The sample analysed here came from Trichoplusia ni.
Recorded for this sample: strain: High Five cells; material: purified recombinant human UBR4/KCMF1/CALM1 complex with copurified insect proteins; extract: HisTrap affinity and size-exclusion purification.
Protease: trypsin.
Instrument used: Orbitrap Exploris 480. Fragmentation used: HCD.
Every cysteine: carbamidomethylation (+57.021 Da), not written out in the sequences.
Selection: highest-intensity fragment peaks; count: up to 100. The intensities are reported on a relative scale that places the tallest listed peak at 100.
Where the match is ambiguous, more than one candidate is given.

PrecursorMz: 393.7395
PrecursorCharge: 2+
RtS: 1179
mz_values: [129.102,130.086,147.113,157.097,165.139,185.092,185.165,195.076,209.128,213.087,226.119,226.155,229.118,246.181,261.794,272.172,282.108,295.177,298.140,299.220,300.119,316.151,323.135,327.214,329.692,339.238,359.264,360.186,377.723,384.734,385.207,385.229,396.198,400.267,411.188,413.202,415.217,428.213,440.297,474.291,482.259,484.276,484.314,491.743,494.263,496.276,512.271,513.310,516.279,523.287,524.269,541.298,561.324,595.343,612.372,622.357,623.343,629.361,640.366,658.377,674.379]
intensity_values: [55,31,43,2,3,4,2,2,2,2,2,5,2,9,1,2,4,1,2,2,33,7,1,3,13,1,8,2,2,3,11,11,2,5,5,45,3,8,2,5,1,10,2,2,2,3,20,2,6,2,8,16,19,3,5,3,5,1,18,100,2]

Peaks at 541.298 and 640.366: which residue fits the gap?
The separation is 99.068, consistent with valine (V) at residue mass 99.068.

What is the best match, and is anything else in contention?
KPSDLVK (99%)

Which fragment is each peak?
y6 (658.377), y1-H2O (129.102), int(PSDL) (413.202), y1 (147.113), int(PSD) (300.119), y1-NH3 (130.086), int(PSDLV) (512.271), y5 (561.324), b6 (640.366), b5 (541.298), y6 2+ (329.692), p-NH3 2+ (385.229), y2 (246.181), y3 (359.264), b5-NH3 (524.269), b4 (428.213), int(SDL) (316.151), b4-NH3 (411.188), a6 (612.372), y4 (474.291), b6-NH3 (623.343), b2 (226.155), int(PSD-H2O) (282.108), int(PS) (185.092), b6-H2O (622.357), int(SDLV) (415.217), p-H2O 2+ (384.734), b2-NH3 (209.128), b5-H2O (523.287), int(PS-CO) (157.097), int(DL) (229.118), int(SDL-H2O) (298.140), b3-H2O (295.177)

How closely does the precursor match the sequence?
Calculated m/z: 393.7396; error: -0.3 ppm.